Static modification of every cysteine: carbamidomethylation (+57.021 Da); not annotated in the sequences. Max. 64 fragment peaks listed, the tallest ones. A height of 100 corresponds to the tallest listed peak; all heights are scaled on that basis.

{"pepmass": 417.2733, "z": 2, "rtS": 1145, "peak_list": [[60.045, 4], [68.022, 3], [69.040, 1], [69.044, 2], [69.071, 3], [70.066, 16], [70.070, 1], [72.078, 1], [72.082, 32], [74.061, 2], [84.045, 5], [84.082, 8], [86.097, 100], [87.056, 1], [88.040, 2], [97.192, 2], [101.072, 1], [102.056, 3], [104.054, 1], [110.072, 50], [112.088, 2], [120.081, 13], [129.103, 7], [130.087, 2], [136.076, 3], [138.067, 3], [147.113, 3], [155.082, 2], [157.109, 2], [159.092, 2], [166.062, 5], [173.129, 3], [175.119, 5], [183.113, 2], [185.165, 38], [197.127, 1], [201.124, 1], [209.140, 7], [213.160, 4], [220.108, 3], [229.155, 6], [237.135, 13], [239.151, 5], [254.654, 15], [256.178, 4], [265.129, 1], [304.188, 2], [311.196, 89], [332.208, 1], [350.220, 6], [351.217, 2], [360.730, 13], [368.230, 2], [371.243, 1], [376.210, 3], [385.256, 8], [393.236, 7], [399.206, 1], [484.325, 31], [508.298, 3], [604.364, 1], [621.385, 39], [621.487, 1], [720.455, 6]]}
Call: IVHPLVR [70%]
Neutral mass: 832.532 Da
Fragment annotation:
70.066 imm P
72.082 imm V
86.097 imm L/I
110.072 imm H
112.088 imm R-17
157.109 y1-18
175.119 y1
185.165 a2
209.140 internal VH-28
213.160 b2
237.135 internal VH
256.178 y2-18
311.196 y5(2+)
332.208 b3-18
350.220 b3
360.730 y6(2+)
484.325 y4
604.364 y5-17
621.385 y5
720.455 y6

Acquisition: The proteins had been digested by trypsin. MS used: Q Exactive HF.